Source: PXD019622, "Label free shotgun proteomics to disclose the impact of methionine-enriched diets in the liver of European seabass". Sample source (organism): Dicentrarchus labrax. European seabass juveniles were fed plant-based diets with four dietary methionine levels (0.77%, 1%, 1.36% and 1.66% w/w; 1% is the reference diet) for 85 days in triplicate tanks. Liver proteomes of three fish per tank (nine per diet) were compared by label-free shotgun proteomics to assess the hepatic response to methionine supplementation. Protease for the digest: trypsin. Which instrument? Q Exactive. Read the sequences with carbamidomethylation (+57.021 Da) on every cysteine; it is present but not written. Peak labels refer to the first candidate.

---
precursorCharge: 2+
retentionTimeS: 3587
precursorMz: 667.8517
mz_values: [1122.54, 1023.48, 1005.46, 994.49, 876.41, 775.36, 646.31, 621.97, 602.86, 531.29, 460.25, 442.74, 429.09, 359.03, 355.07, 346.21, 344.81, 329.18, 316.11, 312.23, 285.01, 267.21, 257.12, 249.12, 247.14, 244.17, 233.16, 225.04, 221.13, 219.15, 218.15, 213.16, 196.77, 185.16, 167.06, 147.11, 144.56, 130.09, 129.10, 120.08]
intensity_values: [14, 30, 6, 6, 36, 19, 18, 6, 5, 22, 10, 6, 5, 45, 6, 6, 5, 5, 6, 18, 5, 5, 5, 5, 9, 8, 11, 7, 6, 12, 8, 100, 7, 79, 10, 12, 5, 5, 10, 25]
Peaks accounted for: {"120.08": "imm. F", "129.10": "y(1)-18", "130.09": "y(1)-17", "147.11": "y(1)", "185.16": "a(2)", "213.16": "b(2)", "218.15": "y(2)", "219.15": "int(VF-28)", "221.13": "int(FT-28)", "247.14": "int(VF)", "249.12": "int(FT)", "312.23": "b(3)", "316.11": "int(EDA)", "329.18": "y(3)-17", "346.21": "y(3)", "460.25": "y(4)", "531.29": "y(5)", "646.31": "y(6)", "775.36": "y(7)", "876.41": "y(8)", "1005.46": "y(9)-18", "1023.48": "y(9)", "1122.54": "y(10)"}
ID: VLVFTEDANQAK [near certain]
Modified residues: none | Share of listed intensity explained: 76% | Backbone bonds with an ion: 10 of 11 | From protein: Large ribosomal subunit protein uL1m (mrpl1, A0A8C4EPS5) | Species: Dicentrarchus labrax | Precursor neutral mass: 1333.689 Da | Stretches of unproven order: V1-L2